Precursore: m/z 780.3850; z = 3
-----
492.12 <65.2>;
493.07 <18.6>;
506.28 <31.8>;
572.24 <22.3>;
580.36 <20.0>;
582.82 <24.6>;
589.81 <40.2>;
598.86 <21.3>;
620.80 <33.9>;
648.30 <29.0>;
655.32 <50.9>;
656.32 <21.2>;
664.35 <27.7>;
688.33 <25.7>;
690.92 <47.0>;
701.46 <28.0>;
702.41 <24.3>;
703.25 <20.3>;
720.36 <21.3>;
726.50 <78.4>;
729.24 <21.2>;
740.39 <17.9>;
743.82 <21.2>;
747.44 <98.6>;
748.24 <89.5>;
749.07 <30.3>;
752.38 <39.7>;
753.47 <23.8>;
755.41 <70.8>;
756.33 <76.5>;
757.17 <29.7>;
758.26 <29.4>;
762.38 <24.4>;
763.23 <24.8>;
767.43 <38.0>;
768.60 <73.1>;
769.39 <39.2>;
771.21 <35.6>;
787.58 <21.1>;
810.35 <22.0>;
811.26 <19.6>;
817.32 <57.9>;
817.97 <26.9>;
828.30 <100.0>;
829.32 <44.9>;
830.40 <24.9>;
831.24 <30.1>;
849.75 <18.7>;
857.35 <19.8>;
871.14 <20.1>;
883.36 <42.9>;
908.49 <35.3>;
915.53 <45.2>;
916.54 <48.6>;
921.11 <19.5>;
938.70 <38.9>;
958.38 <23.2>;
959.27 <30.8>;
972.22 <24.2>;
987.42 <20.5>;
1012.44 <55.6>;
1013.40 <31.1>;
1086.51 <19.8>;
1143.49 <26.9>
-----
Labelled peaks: -
Rank 1: not identified
Measured neutral mass: 2338.133 Da

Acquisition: The digesting enzyme was trypsin. The peptide ions were fragmented by CID. Fragments were measured at unit resolution, so match them within 0.5 m/z.